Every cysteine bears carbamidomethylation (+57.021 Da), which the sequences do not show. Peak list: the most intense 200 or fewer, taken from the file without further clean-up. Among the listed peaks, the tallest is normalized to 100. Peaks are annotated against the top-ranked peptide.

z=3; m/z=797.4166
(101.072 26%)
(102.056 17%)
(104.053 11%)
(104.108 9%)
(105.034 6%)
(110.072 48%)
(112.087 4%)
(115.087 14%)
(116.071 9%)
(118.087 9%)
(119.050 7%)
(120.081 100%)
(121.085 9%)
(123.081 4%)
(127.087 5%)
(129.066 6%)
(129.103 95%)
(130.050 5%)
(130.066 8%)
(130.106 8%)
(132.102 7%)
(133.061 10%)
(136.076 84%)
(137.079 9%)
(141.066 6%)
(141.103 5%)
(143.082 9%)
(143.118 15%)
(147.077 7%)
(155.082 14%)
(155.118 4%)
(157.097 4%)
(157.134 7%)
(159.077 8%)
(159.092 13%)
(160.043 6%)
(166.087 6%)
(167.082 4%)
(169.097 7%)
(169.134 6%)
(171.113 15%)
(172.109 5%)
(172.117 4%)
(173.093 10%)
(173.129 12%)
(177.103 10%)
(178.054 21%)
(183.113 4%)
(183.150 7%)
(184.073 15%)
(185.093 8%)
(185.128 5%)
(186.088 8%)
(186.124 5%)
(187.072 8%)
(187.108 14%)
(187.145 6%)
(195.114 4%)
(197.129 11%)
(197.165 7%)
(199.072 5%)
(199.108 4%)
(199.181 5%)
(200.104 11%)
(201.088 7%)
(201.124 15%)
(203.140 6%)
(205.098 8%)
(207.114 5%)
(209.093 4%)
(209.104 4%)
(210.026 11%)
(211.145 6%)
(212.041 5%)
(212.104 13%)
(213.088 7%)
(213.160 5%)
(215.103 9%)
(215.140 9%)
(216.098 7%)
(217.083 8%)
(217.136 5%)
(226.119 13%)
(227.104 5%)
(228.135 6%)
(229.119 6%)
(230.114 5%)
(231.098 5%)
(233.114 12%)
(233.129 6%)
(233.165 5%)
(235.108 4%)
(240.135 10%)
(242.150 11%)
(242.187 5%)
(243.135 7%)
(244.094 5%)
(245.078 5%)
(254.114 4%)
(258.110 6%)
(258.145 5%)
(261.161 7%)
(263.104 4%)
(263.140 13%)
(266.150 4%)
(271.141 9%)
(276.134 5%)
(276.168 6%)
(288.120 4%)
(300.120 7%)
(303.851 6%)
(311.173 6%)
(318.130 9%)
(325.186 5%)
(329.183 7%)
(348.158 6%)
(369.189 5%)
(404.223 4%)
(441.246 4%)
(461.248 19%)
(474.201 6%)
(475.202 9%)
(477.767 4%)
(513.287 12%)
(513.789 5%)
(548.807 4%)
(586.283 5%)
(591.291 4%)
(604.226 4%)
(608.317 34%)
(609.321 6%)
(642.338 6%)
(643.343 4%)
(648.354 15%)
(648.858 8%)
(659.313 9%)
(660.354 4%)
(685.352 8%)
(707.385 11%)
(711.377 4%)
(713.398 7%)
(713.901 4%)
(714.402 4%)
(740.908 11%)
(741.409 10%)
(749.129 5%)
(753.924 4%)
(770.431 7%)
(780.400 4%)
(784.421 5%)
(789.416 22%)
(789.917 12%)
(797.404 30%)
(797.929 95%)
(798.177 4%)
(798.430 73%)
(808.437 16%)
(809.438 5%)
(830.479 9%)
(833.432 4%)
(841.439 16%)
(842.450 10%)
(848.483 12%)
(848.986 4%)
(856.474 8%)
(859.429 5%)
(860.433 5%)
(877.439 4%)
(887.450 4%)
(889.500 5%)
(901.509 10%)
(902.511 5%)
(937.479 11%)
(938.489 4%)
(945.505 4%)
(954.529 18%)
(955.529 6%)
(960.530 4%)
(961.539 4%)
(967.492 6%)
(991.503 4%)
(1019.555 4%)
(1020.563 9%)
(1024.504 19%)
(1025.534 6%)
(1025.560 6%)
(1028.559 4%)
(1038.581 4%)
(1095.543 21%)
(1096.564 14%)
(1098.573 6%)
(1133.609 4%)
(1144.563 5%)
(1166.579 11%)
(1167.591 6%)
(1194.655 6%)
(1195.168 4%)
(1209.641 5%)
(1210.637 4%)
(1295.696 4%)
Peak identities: 120.081 is F immonium, 608.317 is y5, 101.072 is Q immonium, 1095.543 is y10, 1024.504 is y9, 461.248 is y4, 954.529 is b9, 102.056 is y1-H2O, 808.437 is y7, 841.439 is b8, 648.354 is b13 2+, 212.104 is AAS-H2O internal, 226.119 is b2-H2O, 513.287 is b10 2+, 937.479 is y8, 707.385 is y6, 1166.579 is y11, 242.150 is GLA internal, 271.141 is AAQ internal, 318.130 is SET internal, 121.085 is F immonium isotope, 648.858 is b13 2+ isotope, 685.352 is b6, 300.120 is SET-H2O internal, 276.168 is y2, 609.321 is y5 isotope, 1167.591 is y11 isotope, 1025.560 is b10, 955.529 is b9 isotope, 513.789 is b10 2+ isotope, 809.438 is y7 isotope, 325.186 is b3-H2O, 230.114 is AAS internal, 227.104 is b2-NH3, 784.421 is b7, 586.283 is b5, 477.767 is b9 2+, 112.087 is R-NH3 immonium, 548.807 is b11 2+, 938.489 is y8 isotope, 404.223 is y3, 591.291 is y5-NH3, 833.432 is b17-H2O 2+, 1295.696 is b13, 288.120 is ASE internal
Sequence: KDVENVVGLAAQAASETVFGQRT - 99%
PTMs: none
Error: +1.8 ppm
Matched intensity: 27%
Bond coverage: 17 of 22
Order not shown by the fragments: K1-N5, R22-T23

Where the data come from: The sample comes from Macrostomum lignano. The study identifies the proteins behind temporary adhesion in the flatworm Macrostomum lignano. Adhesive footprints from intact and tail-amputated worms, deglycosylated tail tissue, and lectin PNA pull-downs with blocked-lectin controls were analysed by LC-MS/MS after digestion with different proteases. Experimental condition: strain: DV1; material: tail tissue; extract: deglycosylated. The digesting enzyme was Lys-N. Data were collected with HCD fragmentation on Q Exactive.